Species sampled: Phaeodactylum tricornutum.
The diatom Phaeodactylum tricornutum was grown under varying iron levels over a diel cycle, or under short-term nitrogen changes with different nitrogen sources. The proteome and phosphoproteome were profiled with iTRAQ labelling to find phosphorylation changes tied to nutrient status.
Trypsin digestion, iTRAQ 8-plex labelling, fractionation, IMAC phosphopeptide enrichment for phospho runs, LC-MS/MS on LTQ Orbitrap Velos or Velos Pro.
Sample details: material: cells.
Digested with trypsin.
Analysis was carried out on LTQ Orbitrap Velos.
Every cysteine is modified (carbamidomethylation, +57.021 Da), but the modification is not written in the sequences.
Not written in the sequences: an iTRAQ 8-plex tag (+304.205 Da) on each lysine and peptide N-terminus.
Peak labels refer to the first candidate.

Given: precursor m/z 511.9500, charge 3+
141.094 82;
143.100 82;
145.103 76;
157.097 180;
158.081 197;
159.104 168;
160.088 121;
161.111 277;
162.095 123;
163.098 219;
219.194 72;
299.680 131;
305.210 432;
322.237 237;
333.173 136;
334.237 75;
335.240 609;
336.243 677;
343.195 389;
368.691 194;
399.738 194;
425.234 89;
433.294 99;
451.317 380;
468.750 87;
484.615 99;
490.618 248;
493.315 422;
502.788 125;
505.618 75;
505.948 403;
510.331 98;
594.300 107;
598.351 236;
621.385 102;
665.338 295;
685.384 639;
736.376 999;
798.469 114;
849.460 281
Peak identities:
451.32: y1 +K
598.35: y2 +M[Oxidation]
299.68: y2++
685.38: y3 +S
343.20: y3++
798.47: y4 +L
399.74: y4++
594.30: b3 +SSD
665.34: b4 +A
736.38: b5 +A
849.46: b6 +L
621.39: y3-CH4SO
490.62: precursor-CH4SO+++
505.95: precursor-H2O+++
305.21: tag ion
Proposed sequence: SSDAALSM[Oxidation]K (99%)
Share of listed intensity explained: 52%
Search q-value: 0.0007
Protein match: phosphoribosylaminoimidazole carboxylase (PHATRDRAFT_56626, B7FS21)
Organism: Phaeodactylum tricornutum
Measured neutral mass: 1532.828 Da
Stretches of unproven order: S1-D3